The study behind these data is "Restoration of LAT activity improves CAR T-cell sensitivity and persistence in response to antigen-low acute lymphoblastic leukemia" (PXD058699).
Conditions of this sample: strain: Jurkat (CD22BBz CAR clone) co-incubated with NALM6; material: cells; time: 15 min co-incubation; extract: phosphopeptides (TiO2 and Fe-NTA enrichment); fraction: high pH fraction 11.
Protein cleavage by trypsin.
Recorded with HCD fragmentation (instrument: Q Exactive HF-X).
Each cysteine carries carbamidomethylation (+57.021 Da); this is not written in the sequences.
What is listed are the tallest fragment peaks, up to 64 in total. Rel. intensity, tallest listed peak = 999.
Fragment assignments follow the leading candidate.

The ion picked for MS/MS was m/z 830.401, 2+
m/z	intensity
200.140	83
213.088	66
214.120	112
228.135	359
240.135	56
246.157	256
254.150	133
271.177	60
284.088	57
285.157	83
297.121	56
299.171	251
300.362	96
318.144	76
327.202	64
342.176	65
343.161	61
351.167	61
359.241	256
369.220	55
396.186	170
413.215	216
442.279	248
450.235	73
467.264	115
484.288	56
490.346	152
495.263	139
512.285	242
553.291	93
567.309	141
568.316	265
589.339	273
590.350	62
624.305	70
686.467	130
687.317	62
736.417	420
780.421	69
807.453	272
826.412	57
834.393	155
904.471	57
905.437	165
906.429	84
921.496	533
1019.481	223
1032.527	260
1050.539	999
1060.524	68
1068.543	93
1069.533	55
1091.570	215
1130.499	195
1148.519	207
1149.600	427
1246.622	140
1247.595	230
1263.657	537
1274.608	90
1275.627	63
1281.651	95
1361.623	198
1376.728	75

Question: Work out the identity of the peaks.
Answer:
246.157	y2 +AR
359.241	y3 +L
687.317	y5 +FT[Phospho]
834.393	y6 +F
905.437	y7 +A
1019.481	y8 +N
1148.519	y9 +E
1247.595	y10 +V
624.305	y10++
1361.623	y11 +N
299.171	b3 +ANI
413.215	b4 +N
512.285	b5 +V
826.412	b8 +ENA
442.279	y4-H3PO4
589.339	y5-H3PO4
736.417	y6-H3PO4
807.453	y7-H3PO4
921.496	y8-H3PO4
1050.539	y9-H3PO4
1130.499	y9-H2O
1149.600	y10-H3PO4
1263.657	y11-H3PO4
1376.728	y12-H3PO4
396.186	b4-NH3
495.263	b5-NH3
271.177	a3
484.288	a5
200.140	internal NI-CO
214.120	internal NV
228.135	internal NI
327.202	internal INV
342.176	internal NIN
343.161	internal NVE

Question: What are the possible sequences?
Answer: ANINVENAFFT[Phospho]LAR (very high, 99%)

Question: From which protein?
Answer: Ras-related protein Rab-8A (RAB8A, P61006), residues 154 to 167.

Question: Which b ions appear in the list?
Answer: b3, b4, b5 and b8.

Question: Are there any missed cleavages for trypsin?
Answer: Count: 0.

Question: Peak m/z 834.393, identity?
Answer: Peak at m/z 834.393, assigned y6: the last 6 residues (FFTLAR), charge 1+.